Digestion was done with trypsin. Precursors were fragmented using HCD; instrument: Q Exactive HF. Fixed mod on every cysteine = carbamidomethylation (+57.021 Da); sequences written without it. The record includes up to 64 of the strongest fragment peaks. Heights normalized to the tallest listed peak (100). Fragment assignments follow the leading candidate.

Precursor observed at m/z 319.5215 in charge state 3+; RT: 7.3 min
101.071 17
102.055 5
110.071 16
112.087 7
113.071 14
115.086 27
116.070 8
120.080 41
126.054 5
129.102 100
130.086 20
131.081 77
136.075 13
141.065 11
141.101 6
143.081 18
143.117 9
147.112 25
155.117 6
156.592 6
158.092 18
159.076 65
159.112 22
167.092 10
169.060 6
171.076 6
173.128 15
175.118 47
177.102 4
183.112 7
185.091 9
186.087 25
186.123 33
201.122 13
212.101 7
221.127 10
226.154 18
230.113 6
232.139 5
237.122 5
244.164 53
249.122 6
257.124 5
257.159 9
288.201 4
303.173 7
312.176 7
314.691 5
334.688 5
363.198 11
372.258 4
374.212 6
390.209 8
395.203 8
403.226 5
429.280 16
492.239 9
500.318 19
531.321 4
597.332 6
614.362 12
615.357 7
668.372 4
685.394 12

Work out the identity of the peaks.
y1-H2O	129.102
y1-NH3	130.086
y1	147.112
a2	173.128
b2-H2O	183.112
b2	201.122
internal-SAA-H2O	212.101
y2-H2O	226.154
internal-SAA	230.113
y2	244.164
internal-AAN	257.124
internal-AGK	257.159
y7-NH3^2+	334.688
y3	372.258
y4	429.280
y5	500.318
y6-NH3	597.332
y6	614.362
y7-NH3	668.372
y7	685.394

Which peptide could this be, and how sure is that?
LSAANAGKPK 99%

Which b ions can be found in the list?
b2.